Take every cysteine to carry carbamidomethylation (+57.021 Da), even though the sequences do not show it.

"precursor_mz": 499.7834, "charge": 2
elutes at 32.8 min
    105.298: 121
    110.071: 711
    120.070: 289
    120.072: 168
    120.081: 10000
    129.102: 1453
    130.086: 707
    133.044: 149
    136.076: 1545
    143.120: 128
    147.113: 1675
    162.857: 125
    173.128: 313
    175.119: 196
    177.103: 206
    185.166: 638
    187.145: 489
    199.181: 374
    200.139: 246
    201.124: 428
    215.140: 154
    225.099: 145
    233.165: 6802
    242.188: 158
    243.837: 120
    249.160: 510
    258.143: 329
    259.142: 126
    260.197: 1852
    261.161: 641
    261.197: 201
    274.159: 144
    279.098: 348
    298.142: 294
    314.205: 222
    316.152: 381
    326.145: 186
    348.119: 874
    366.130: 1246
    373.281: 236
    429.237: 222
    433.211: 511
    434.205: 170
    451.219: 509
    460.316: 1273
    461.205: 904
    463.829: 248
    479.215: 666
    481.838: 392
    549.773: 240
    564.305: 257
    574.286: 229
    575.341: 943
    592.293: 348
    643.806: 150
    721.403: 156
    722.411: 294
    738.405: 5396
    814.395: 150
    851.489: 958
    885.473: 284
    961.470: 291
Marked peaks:
147.11 y1
260.20 y2
373.28 y3
460.32 y4
575.34 y5
738.41 y6
851.49 y7
261.16 b2
129.10 y1-H2O
130.09 y1-NH3
242.19 y2-H2O
233.17 a2
173.13 SI-CO internal
201.12 SI internal
279.10 YD internal
298.14 DSI-H2O internal
316.15 DSI internal
348.12 YDS-H2O internal
366.13 YDS internal
429.24 DSIL internal
479.22 IYDS internal
120.08 immonium F
136.08 immonium Y
Possible sequences:
  FIYDSILK, probability 99%
Elemental formula: C49H75N9O13
Calculated mass: 997.5484 Da
Error: +3.8 ppm
Share of listed intensity explained: 78%
Backbone bonds with an ion: 7 of 7
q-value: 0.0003
Residues whose order the peaks leave open: none

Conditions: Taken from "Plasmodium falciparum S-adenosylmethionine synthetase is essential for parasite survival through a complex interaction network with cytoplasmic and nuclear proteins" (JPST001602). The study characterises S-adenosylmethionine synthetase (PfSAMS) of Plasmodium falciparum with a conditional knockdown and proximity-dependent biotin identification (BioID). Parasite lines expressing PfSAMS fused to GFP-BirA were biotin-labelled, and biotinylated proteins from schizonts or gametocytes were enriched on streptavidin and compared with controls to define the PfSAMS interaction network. The sample: organism: Plasmodium falciparum; strain: NF54; extract: streptavidin pull-down of biotinylated proteins; method: nanoLC-MS/MS Orbitrap Exploris 480 DDA positive mode. Digestion: trypsin. Ion dissociation was performed by HCD.